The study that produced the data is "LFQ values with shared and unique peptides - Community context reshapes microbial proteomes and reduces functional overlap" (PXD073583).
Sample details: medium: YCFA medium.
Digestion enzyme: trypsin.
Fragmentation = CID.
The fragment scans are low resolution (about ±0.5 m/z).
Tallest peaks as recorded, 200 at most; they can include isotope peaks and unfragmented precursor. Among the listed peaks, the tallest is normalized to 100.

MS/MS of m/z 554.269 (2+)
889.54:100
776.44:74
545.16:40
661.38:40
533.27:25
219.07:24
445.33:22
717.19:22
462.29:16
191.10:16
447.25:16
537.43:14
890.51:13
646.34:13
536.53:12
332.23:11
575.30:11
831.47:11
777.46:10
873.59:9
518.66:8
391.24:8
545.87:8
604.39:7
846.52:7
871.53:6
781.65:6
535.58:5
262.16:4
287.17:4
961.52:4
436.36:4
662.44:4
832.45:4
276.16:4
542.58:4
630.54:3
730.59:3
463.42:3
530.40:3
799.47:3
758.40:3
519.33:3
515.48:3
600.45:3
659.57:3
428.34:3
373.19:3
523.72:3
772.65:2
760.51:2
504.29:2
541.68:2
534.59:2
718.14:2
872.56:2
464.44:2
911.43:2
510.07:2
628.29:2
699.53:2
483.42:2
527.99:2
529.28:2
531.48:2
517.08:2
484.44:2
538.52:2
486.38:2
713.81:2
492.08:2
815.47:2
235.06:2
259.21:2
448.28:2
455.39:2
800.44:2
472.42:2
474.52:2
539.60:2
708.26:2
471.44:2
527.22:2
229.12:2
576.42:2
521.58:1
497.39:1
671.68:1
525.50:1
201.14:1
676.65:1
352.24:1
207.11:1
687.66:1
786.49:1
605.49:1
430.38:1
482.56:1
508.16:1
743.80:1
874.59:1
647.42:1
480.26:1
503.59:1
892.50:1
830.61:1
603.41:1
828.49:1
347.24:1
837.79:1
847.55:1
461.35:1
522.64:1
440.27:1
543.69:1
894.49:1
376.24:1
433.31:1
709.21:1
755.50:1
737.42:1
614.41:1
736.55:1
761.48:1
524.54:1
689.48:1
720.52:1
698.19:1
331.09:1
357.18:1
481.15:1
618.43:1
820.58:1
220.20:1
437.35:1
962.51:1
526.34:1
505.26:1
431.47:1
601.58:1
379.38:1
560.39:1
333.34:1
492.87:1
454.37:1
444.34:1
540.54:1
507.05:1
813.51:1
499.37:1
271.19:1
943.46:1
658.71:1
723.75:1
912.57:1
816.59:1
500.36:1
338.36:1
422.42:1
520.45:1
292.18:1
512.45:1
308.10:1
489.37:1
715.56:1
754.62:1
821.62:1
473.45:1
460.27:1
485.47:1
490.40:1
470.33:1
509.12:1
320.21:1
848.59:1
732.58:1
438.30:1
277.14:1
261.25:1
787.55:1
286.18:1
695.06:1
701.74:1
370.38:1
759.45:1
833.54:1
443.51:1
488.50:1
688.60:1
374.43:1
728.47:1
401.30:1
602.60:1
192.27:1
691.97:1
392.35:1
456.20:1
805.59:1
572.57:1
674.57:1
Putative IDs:
  AFLDGAAAEDK (0.99)
Elemental formula: C48H74N12O18 | Backbone bonds with an ion: 10 of 10 | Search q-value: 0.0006 | Protein: Glucose-6-phosphate isomerase (pgi, A0A1M5WR47) | Position in protein: 294-304
Identified fragments: 889.54 y9; 776.44 y8; 545.16 p-H2O^2; 661.38 y7; 533.27 y5; 219.07 b2; 445.33 y9^2 or y4-NH3; 462.29 y4; 191.10 a2; 447.25 b4; 890.51 y9 iso1; 646.34 b7; 332.23 b3; 575.30 b6; 777.46 y8 iso1; 518.66 y10^2; 391.24 y3; 604.39 y6; 846.52 b9; 871.53 y9-H2O; 262.16 y2; 961.52 b10; 662.44 y7 iso1; 463.42 y4 iso1; 758.40 y8-H2O; 373.19 y3-H2O; 504.29 b5; 872.56 y9-H2O iso1; 628.29 b7-H2O; 448.28 b4 iso1; 576.42 b6 iso1; 605.49 y6 iso1; 647.42 b7 iso1; 847.55 b9 iso1; 962.51 b10 iso1; 505.26 b5 iso1; 759.45 y8-H2O iso1; 392.35 y3 iso1